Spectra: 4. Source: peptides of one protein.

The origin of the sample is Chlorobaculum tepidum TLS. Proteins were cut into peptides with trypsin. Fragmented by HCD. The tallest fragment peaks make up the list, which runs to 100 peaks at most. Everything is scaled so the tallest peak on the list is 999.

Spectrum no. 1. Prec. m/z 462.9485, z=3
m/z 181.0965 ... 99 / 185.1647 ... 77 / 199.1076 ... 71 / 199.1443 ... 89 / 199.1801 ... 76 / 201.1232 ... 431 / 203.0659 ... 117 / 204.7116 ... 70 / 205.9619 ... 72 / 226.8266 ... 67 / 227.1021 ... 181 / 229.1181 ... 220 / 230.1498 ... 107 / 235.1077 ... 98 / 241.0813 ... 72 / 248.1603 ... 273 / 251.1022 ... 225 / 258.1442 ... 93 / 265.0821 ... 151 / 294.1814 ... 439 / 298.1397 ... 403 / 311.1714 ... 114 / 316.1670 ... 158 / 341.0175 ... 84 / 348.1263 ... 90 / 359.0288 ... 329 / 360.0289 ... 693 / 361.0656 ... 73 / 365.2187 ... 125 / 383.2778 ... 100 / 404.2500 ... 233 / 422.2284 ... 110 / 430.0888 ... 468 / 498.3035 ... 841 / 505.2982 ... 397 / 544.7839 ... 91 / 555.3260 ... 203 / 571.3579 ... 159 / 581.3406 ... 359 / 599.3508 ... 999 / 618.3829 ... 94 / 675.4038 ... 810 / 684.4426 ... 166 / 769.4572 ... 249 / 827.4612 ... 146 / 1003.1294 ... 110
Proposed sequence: RLLDTIGITGVTK (confidence 99%)
Fragment ions: y2+ = 248.16; y4+ = 404.25; y5+ = 505.30; y6+ = 618.38; y7+ = 675.40; b3+ = 383.28; b4+ = 498.30; b5+ = 599.35; b7+ = 769.46; y2-H2O+ = 230.15; b5-H2O+ = 581.34; a5+ = 571.36; VT internal = 201.12; LD internal = 229.12; TGV internal = 258.14

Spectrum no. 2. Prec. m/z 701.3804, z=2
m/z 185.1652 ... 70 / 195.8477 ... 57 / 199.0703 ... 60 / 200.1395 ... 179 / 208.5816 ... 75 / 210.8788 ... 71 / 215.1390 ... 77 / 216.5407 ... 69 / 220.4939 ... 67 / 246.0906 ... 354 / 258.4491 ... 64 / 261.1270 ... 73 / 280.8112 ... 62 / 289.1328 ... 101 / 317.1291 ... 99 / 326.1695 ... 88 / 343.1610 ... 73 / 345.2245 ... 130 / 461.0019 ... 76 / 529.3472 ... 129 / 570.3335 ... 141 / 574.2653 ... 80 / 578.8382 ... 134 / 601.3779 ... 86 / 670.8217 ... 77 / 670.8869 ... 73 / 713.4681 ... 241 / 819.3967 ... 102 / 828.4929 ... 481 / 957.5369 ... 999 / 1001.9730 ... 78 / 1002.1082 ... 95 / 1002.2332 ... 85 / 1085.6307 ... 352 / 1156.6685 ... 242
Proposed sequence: GGMAKEDAILAAVR (confidence 99%)
Fragment ions: y3+ = 345.22; y5+ = 529.35; y7+ = 713.47; y8+ = 828.49; y9+ = 957.54; y10+ = 1085.63; y11+ = 1156.67; y11++ = 578.84; b3+ = 246.09; b4+ = 317.13; b6+ = 574.27; a4+ = 289.13; AK internal = 200.14

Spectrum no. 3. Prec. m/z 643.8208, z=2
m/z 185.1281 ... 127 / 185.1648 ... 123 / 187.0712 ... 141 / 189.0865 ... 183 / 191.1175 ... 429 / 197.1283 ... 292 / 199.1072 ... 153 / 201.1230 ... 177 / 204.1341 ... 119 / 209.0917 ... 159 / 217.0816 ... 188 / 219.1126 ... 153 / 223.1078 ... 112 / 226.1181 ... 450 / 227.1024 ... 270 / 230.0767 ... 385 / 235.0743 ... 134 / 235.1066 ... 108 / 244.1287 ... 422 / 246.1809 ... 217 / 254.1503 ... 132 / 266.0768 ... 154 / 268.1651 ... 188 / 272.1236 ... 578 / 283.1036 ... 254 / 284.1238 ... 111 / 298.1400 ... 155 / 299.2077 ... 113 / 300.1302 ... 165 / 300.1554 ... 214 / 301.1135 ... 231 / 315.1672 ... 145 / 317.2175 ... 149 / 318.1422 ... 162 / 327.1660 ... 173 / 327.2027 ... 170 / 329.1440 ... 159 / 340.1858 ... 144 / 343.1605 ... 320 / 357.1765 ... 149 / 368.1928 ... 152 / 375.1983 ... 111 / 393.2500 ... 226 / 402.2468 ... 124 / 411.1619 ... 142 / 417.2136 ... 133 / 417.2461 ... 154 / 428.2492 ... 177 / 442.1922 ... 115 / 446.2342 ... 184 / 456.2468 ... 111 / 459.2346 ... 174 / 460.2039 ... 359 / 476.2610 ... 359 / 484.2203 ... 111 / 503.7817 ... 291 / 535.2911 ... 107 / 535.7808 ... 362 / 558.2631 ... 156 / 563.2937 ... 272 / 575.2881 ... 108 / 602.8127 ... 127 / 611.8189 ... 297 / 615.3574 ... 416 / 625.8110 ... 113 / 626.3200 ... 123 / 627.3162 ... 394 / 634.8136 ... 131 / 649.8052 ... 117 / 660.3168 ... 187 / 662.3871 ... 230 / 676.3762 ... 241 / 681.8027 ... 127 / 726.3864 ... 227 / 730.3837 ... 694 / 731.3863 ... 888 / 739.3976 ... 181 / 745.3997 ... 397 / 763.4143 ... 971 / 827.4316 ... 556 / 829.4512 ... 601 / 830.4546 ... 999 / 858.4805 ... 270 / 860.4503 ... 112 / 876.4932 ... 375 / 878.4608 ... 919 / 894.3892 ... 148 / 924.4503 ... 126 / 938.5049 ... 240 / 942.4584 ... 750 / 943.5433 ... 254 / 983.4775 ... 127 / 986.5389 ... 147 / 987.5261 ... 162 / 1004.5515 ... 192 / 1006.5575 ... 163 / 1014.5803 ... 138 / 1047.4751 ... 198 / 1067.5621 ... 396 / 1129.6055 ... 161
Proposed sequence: TDKDTVSM(+15.99)FVK (confidence 99%)
Fragment ions: y2+ = 246.18; y3+ = 393.25; y5+ = 627.32; y6+ = 726.39; y7+ = 827.43; y8+ = 942.46; y9++ = 535.78; b2+ = 217.08; b4+ = 460.20; b6+ = 660.32; b8+ = 894.39; y6-CH4SO+ = 662.39; y8-CH4SO+ = 878.46; y8-H2O+ = 924.45; y9-CH4SO+ = 1006.56; y9-CH4SO++ = 503.78; b3-H2O+ = 327.17; b4-H2O+ = 442.19; b5-H2O++ = 272.12; a2+ = 189.09; p-CH4SO++ = 611.82; p-H2O++ = 634.81

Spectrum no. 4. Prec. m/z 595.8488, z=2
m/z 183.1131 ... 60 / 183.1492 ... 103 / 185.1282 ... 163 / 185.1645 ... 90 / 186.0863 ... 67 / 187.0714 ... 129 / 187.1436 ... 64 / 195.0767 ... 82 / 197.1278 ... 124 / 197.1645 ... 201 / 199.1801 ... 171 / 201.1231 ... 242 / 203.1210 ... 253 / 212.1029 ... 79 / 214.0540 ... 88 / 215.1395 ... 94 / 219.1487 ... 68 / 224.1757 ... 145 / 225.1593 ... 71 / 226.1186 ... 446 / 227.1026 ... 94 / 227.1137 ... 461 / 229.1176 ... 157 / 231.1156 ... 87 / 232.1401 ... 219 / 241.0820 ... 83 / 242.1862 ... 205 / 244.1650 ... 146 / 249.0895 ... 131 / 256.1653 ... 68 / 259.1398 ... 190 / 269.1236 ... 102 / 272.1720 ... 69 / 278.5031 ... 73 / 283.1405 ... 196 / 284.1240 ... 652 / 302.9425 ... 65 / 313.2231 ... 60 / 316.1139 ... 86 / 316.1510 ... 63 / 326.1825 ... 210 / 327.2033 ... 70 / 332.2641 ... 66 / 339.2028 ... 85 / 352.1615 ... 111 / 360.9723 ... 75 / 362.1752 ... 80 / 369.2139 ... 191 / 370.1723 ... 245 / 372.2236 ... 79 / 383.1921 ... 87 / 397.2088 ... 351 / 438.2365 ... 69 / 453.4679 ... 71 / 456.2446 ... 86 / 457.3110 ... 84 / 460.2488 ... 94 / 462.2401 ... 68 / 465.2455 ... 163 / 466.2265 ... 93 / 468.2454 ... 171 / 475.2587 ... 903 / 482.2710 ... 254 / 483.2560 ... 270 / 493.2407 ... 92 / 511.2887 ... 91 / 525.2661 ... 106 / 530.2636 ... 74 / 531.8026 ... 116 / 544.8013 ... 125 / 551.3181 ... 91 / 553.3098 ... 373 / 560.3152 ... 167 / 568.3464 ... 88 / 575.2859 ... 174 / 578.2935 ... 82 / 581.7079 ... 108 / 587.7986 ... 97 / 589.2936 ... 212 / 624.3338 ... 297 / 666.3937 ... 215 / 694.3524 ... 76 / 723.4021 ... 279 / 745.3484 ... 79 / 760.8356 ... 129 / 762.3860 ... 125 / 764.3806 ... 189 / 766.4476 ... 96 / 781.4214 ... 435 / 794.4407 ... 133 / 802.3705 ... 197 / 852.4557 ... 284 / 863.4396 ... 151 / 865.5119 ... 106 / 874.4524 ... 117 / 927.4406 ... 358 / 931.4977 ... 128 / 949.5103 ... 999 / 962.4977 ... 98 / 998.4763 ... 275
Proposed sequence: KLPADIAGVVAH (confidence 99%)
Fragment ions: y2+ = 227.11; y3+ = 326.18; y5+ = 482.27; y6+ = 553.31; y7+ = 666.39; y8+ = 781.42; y9+ = 852.46; y10+ = 949.51; y10++ = 475.26; y11++ = 531.80; b2+ = 242.19; b8+ = 766.45; b9+ = 865.51; y10-H2O+ = 931.50; b2-H2O+ = 224.18; b2-NH3+ = 225.16; GVV internal = 256.17; PAD internal = 284.12; AGVV internal = 327.20; LPAD internal = 397.21; PADIA internal = 468.25; PADIAG internal = 525.27

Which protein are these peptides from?
Glutamine synthetase (glnA, Q8KCK4).

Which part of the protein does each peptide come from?
KLPADIAGVVAH (44-55), RLLDTIGITGVTK (182-194), GGMAKEDAILAAVR (494-507), TDKDTVSMFVK (550-560).

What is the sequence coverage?
covered=50; length=714 residues; coverage=7%